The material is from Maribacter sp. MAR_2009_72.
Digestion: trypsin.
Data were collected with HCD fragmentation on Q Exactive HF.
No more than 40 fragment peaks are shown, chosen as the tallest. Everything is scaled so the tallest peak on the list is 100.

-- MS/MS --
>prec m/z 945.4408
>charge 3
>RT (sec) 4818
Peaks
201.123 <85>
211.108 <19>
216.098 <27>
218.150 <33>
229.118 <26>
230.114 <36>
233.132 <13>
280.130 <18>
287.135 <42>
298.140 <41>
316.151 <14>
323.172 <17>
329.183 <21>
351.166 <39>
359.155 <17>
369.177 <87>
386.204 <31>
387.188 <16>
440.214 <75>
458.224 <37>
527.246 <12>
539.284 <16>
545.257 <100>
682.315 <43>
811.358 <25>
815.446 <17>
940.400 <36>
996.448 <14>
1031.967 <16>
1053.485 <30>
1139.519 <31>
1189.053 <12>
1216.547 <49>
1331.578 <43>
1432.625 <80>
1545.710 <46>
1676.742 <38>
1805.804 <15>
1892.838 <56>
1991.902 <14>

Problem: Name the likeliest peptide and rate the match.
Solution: EVSAAVSQAVSEMLTDYLEEHPDDAK, near certain

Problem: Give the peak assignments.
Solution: 545.257: y5; 369.177: b4-H2O; 201.123: a2; 1432.625: y12; 440.214: b5-H2O; 1892.838: y16; 1216.547: y10; 1545.710: y13; 682.315: y6; 1331.578: y11; 287.135: internal SQA; 298.140: b3-H2O; 1676.742: y14; 458.224: b5; 940.400: y8; 230.114: internal SAA; 218.150: y2; 386.204: internal AVSQ; 1139.519: y20^2; 1053.485: y9; 216.098: internal SQ; 229.118: b2; 811.358: y7; 329.183: internal VSAA; 211.108: b2-H2O; 1031.967: y18^2; 387.188: b4; 539.284: b6-H2O; 1805.804: y15; 316.151: b3; 996.448: y17^2; 1991.902: y17; 1189.053: y21^2; 527.246: y9^2

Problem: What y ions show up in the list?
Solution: y2, y5, y6, y7, y8, y9, y10, y11, y12, y13, y14, y15, y16, y17, y18, y20 and y21.

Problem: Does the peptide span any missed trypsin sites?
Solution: Zero.

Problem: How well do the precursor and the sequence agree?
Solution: m/z (calc) = 945.4394; error = +1.5 ppm.

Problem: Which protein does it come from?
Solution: DNA gyrase subunit B (gyrB, A0ABY0UNN2, Maribacter dokdonensis), residues 354 to 379.